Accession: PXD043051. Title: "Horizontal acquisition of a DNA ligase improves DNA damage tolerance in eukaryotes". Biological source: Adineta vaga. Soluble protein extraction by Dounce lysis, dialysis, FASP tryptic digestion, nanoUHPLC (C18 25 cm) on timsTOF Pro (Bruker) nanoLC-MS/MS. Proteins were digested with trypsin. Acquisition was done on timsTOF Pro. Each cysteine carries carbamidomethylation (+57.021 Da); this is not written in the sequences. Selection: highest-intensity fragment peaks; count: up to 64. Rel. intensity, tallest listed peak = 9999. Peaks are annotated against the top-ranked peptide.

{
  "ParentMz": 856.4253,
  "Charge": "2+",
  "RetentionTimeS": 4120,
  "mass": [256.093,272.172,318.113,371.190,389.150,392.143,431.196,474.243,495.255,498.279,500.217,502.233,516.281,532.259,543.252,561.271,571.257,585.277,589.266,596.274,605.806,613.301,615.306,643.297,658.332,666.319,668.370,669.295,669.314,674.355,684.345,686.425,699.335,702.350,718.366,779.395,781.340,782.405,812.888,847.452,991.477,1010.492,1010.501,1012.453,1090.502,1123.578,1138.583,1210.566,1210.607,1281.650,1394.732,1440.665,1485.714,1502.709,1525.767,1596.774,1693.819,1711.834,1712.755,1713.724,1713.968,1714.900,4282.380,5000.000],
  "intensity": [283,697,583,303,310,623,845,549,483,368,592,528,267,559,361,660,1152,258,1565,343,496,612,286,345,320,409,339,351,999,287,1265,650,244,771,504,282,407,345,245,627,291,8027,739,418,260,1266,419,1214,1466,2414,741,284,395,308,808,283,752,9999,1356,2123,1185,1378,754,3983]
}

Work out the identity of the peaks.
272.172 = y2, 318.113 = b3, 431.196 = b4, 502.233 = b5, 532.259 = y4, 561.271 = a6, 571.257 = b6-H2O, 589.266 = b6, 605.806 = y10++, 669.314 = y5, 674.355 = a7, 684.345 = b7-H2O, 702.350 = b7, 782.405 = y6, 1010.492 = y8, 1123.578 = y9, 1210.607 = y10, 1281.650 = y11, 1394.732 = y12, 1440.665 = b13, 1525.767 = y13, 1711.834 = parent

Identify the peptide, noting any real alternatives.
GEMIASLPMLHMEPR - 99%

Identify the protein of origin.
AAA+ ATPase domain-containing protein (EDS130_LOCUS22716, A0A814KBN1, Adineta ricciae), residues 4069 to 4083 (other genes whose proteins hold it: 1).

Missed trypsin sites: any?
There are none.

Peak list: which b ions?
b3, b4, b5, b6, b7 and b13.